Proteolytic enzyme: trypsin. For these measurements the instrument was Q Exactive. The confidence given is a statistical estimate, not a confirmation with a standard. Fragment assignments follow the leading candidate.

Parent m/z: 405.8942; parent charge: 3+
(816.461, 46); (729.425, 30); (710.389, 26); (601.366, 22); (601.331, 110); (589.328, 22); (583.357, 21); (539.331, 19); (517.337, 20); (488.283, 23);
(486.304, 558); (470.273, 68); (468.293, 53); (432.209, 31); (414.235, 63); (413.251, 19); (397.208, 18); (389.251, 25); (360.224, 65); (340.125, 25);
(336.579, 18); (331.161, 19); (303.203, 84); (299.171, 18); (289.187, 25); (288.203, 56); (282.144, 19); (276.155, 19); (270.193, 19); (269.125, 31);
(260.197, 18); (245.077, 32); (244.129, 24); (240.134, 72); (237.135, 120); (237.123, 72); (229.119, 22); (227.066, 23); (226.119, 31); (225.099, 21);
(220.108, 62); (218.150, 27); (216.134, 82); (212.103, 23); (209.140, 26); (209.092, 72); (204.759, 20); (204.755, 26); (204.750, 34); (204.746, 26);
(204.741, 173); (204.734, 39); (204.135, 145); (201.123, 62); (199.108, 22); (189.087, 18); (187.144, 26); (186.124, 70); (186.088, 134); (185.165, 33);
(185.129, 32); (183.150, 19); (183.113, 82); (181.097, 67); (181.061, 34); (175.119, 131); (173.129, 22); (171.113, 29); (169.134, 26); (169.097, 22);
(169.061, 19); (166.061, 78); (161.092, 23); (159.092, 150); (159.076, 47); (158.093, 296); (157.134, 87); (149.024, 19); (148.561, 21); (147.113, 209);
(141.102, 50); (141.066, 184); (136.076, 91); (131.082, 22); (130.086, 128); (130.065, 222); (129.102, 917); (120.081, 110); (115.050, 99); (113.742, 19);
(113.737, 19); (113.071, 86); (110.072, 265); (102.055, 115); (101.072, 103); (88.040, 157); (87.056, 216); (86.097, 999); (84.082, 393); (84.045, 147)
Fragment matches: 86.097 immonium L/I, 486.304 y4, 84.082 immonium K-17, 158.093 a2, 87.056 a1, 88.040 immonium D, 186.088 b2, 175.119 y1, 601.331 y5, 186.124 y3-18^2, 288.203 y2, 468.293 y4-18, 816.461 y7, 432.209 internal TSKD, 729.425 y6, 389.251 y3, 270.193 y2-18, 282.144 b3-17, 331.161 internal SKD, 169.061 b2-17, 299.171 b3
Likeliest peptide: NALTSKDPTIR [99%]
Molecular formula: C51H90N16O18; Theoretical neutral mass: 1214.6619 Da; Mass error: -0.9 ppm; Matched intensity: 38%; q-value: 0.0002; Neutral mass: 1214.661 Da; Residues whose order the peaks leave open: N1-A2